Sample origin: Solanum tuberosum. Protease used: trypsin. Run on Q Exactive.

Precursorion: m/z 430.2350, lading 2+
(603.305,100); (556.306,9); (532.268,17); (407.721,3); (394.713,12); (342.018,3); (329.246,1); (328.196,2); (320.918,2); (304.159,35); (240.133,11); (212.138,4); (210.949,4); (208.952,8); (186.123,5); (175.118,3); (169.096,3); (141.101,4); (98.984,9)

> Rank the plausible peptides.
{"AK[+57.0215]ALDER": "strong"}

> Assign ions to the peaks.
175.118  y1
212.138  b4-18(2+)
240.133  b2-17
304.159  y2
328.196  b3
394.713  y6(2+)
532.268  y4
556.306  b5
603.305  y5

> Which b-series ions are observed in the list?
b3 and b5.